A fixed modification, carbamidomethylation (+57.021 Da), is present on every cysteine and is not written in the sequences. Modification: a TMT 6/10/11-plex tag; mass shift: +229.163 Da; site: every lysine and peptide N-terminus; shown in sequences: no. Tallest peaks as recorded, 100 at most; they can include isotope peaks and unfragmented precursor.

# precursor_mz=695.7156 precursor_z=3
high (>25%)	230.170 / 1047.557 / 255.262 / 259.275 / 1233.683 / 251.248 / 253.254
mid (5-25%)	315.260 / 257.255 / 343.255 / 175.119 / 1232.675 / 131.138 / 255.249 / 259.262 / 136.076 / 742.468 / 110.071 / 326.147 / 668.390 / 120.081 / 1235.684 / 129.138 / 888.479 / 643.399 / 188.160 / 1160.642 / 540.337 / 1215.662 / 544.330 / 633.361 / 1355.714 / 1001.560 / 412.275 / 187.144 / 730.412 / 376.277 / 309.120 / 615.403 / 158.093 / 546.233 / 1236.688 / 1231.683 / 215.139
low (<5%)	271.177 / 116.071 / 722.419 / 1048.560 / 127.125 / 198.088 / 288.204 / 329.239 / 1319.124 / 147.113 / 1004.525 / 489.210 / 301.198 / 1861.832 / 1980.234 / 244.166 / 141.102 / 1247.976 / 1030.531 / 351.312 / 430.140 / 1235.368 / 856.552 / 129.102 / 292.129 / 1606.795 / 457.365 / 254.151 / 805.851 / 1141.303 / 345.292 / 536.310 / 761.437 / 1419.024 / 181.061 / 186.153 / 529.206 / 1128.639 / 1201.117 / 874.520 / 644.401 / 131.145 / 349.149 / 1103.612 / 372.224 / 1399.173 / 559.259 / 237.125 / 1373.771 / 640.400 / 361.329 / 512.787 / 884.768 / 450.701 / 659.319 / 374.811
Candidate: VTNVVIPGCDAPPCK, 90%
PTMs: only the fixed ones | Elemental formula: C85[13C]8H155N21[15N]2O26S2 | Calculated mass: 2084.1164 Da | Intensity explained: 22% | Bond coverage: 8 of 14 | From protein: Niemann-Pick C2 protein (MGAL_10B001793, A0A8B6F0S7) | Protein positions: 35-49 | Protein's organism: Mytilus galloprovincialis | Stretches of unproven order: T2-N3, I6-A11
Peak labels: 127.13 [tag reporter], 129.14 [tag reporter], 131.14 [tag reporter], 131.15 [tag reporter], 230.17 [intact tag], 329.24 [b1], 376.28 [y1], 412.28 [b2-H2O], 536.31 [y2], 544.33 [b3], 615.40 [a4], 633.36 [y3], 643.40 [b4], 644.40 [b4 13C], 730.41 [y4], 742.47 [b5], 1355.71 [b11]

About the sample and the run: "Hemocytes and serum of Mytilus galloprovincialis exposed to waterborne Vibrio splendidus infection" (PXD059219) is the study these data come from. The sample material stems from Mytilus galloprovincialis. Experimental condition: run type: fraction series; material: hemocytes; tmt mix: 5 control and 5 Vibrio splendidus infected pools; fraction: high pH fraction 6. Protein cleavage by trypsin. Spectrometer: LTQ Orbitrap Elite.